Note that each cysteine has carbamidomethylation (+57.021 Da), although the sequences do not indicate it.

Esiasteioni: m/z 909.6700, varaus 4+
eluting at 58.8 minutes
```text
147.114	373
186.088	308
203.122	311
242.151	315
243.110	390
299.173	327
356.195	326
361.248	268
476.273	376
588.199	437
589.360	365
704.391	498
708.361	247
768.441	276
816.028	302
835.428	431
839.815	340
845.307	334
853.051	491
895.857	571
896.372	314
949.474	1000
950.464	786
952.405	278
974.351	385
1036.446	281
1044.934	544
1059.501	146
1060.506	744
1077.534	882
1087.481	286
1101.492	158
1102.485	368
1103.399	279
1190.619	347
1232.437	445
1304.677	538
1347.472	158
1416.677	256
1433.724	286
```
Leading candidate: MVDEDQEEEEDKDSILGQIQNLQNMDLDTIK
Probability correct: 0.90
Mods: none
Formula: C149H243N39O62S2
Calculated monoisotopic mass: 3634.6502 Da
Precursor mass error: +0.2 ppm
Matched intensity: 53%
Protein: Complexin-4 (CPLX4, Q7Z7G2)
Residues: 109-139
Neutral mass: 3634.651 Da
Order not fixed by the main ion series: M1-I19, T29-I30
Ions assigned:
```text
147.114	373 [y1]
186.088	308 [int(GQ)]
203.122	311 [a2]
242.151	315 [int(QI)]
243.110	390 [int(QN)]
299.173	327 [int(LGQ)]
356.195	326 [int(IQN)]
361.248	268 [y3]
476.273	376 [y4]
588.199	437 [unassigned]
589.360	365 [y5]
704.391	498 [y6]
708.361	247 [y12-NH3++]
768.441	276 [unassigned]
816.028	302 [unassigned]
835.428	431 [y7]
839.815	340 [unassigned]
845.307	334 [unassigned]
853.051	491 [unassigned]
895.857	571 [unassigned]
896.372	314 [unassigned]
949.474	1000 [y8]
950.464	786 [unassigned]
952.405	278 [unassigned]
974.351	385 [unassigned]
1036.446	281 [unassigned]
1044.934	544 [unassigned]
1059.501	146 [unassigned]
1060.506	744 [y9-NH3]
1077.534	882 [y9]
1087.481	286 [unassigned]
1101.492	158 [unassigned]
1102.485	368 [b19++]
1103.399	279 [unassigned]
1190.619	347 [y10]
1232.437	445 [unassigned]
1304.677	538 [y11]
1347.472	158 [unassigned]
1416.677	256 [unassigned]
1433.724	286 [unassigned]
```

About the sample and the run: The sample was prepared from Homo sapiens. The enzyme used for digestion was trypsin. Fragmentation mode: HCD.